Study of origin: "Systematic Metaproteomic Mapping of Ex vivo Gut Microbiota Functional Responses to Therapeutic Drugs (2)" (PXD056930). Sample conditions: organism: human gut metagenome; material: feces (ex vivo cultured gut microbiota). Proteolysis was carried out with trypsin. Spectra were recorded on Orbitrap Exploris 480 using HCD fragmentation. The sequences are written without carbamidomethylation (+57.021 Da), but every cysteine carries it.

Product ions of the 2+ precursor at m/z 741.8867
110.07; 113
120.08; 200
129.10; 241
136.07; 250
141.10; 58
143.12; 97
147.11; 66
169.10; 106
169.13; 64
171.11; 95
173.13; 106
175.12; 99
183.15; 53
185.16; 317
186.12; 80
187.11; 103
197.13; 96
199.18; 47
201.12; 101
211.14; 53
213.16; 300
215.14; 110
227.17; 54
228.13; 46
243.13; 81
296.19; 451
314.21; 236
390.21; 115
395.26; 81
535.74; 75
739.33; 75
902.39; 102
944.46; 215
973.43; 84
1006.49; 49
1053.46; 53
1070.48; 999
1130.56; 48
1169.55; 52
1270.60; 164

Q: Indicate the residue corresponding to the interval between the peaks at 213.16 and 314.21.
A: The spacing comes out at 101.05. That corresponds to threonine (T), residue mass 101.05.

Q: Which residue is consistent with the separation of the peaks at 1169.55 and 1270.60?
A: The peaks are 101.05 apart, matching threonine (T) with residue mass 101.05.

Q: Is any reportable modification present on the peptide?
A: No modifications to list.

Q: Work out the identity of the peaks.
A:
175.12,y1
390.21,y3
739.33,y6
902.39,y7
973.43,y8
1070.48,y9
535.74,y9 2+
1169.55,y10
1270.60,y11
213.16,b2
314.21,b3
1053.46,y9-NH3
296.19,b3-H2O
395.26,b4-H2O
185.16,a2
141.10,PA-CO internal
169.10,PA internal
169.13,VP-CO internal
173.13,TV-CO internal
197.13,VP internal
201.12,TV internal
215.14,IT internal
120.08,imm(F)
136.07,imm(Y)

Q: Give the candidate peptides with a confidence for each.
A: VITVPAYFSDSQR
Assignment confidence: 99%
Close rivals: n/a

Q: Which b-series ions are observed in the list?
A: b2 and b3.

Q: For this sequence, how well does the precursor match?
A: Calculated m/z: 741.8830; error: +5.0 ppm.

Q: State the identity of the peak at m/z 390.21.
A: m/z 390.21 corresponds to y3, i.e. the last 3 residues (SQR), charge 1+.

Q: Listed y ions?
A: y1, y3, y6, y7, y8, y9, y10 and y11.